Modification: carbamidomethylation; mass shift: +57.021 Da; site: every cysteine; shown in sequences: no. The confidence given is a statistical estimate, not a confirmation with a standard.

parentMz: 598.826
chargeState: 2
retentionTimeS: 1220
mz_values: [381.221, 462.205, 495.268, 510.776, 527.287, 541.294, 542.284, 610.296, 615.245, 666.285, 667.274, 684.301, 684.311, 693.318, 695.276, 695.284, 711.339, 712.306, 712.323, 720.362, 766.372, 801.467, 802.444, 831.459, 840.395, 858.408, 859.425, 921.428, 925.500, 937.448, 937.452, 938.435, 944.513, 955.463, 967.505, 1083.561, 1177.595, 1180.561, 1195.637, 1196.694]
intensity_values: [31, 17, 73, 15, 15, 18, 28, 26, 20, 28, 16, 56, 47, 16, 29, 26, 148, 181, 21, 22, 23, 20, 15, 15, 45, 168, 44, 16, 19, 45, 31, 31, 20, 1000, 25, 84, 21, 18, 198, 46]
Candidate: LKPFTDNHPK
Conf.: confident
Mods: none; Chemical formula: C55H85N15O15; Monoisotopic mass: 1195.6350 Da; Intensity explained: 68%; Backbone bonds with an ion: 7 of 9; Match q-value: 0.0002; Protein match: Nucleotidyltransferase family protein (D1631_02160, A0A3M7TCS5); Location: 14-23; Order not shown by the fragments: H8-K10
Fragment matches: y3 at 381.221, y4 at 495.268, y5 at 610.296, y6 at 711.339, y7 at 858.408, y8 at 955.463, y9 at 1083.561, y9 2+ at 542.284, y7-H2O at 840.395, y8-H2O at 937.452, y8-NH3 at 938.435, int(PFTDNH) at 712.306

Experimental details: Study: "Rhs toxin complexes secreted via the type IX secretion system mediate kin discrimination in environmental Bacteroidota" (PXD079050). This sample is of Chryseobacterium nematophagum origin. Recorded for this sample: material: culture supernatant (secreted proteins); time: overnight culture; extract: TCA precipitation. The digestion used trypsin. Source instrument: timsTOF HT.